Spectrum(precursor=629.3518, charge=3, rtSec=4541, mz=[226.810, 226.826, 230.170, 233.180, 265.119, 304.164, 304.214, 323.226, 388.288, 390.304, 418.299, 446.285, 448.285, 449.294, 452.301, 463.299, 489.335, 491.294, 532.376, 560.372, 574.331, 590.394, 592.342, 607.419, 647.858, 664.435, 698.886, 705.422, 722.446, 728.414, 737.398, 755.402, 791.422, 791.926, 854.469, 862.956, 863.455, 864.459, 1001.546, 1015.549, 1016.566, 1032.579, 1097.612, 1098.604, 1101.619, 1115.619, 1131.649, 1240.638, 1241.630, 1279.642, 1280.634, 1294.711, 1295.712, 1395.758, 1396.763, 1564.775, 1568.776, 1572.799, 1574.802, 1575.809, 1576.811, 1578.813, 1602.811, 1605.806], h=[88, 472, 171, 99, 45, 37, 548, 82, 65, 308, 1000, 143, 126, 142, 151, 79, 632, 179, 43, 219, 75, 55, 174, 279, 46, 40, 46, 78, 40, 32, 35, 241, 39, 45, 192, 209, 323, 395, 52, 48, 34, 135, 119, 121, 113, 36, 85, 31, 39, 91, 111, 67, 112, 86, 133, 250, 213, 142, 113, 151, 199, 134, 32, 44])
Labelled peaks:
mz,ion
607.419,y2 +K[+304.2071]R
304.214,y2++
722.446,y3 +D
1032.579,y5 +FY
1131.649,y6 +V
1294.711,y7 +Y
647.858,y7++
1395.758,y8 +T
491.294,b1 +[+304.2071]-W
592.342,b2 +T
755.402,b3 +Y
854.469,b4 +V
1001.546,b5 +F
1279.642,b7 +YD
590.394,y2-NH3
705.422,y3-NH3
1015.549,y5-NH3
574.331,b2-H2O
737.398,b3-H2O
463.299,a1
1280.634,b7 isotope
1396.763,y8 isotope
Peptide matches:
1) [+304.2071]-WTYVFYDK[+304.2071]R 0.99
Modifications: a TMTpro tag on the N-terminus and a TMTpro tag on K8 | Molecular formula: C79[13C]14H134N16[15N]4O21 | Calculated monoisotopic mass: 1885.0384 Da | Bond coverage: 7 of 8 | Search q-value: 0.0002 | Source protein: Putative lipoprotein (Bd0275, Q6MR26) | Observed mass: 1885.034 Da | Order not shown by the fragments: K8-R9

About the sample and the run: Organism of origin: Bdellovibrio bacteriovorus HD100. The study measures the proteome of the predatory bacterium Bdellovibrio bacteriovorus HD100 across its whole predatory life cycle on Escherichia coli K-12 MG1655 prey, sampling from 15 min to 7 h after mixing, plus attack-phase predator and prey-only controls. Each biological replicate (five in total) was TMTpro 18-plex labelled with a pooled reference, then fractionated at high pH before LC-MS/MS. Sample details: strain: HD100 and K-12 MG1655; material: cell pellet; genotype: wild type; medium: Ca/HEPES buffer. The proteins had been digested by trypsin. The mass spectrometer was Orbitrap Fusion Lumos.